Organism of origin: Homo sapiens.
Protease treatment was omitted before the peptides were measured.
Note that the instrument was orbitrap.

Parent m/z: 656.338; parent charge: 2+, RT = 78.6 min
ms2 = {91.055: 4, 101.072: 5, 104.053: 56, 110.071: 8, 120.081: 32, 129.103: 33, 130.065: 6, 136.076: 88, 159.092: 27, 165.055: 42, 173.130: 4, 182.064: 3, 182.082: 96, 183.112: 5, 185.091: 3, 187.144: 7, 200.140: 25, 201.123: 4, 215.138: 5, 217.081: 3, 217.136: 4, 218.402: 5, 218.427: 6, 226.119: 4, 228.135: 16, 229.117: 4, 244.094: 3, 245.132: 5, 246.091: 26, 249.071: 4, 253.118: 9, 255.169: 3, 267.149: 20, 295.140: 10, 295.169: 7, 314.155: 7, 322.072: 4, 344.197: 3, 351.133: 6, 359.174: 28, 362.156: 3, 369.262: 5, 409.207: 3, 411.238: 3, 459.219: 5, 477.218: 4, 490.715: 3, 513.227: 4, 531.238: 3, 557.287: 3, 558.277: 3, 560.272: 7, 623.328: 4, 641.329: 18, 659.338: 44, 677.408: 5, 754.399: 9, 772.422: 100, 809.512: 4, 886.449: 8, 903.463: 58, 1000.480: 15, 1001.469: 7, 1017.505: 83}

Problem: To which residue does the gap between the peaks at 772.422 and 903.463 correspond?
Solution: Delta = 131.041; match: methionine (M) (residue mass 131.040).

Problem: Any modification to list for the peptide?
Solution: No.

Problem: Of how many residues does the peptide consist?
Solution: Residue count: 11.

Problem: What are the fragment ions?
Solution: 182.082 is y1; 295.169 is y2; 409.207 is y3; 344.197 is b3; 459.219 is b4; 560.272 is b5; 659.338 is b6; 772.422 is b7; 903.463 is b8; 1017.505 is b9; 641.329 is b6-H2O; 754.399 is b7-H2O; 886.449 is b8-NH3; 1000.480 is b9-NH3; 557.287 is b10-NH3(2+); 173.130 is int TV-CO; 183.112 is int TV-H2O; 200.140 is int NL-CO; 201.123 is int TV; 217.081 is int DT; 217.136 is int LM-CO; 228.135 is int NL; 244.094 is int QD; 245.132 is int LM; 246.091 is int MN; 359.174 is int LMN; 101.072 is imm. Q; 104.053 is imm. M; 136.076 is imm. Y

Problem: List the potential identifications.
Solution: KSQDTVLMNLY, confident

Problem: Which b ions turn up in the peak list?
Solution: b3, b4, b5, b6, b7, b8 and b9.

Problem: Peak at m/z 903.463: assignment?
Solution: The annotation at m/z 903.463 is b8, which stands for the first 8 residues (KSQDTVLM), charge 1+.

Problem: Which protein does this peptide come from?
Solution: Pre-rRNA-processing protein TSR1 homolog (TSR1, Q2NL82), residues 760 to 770.

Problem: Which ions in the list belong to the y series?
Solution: y1, y2 and y3.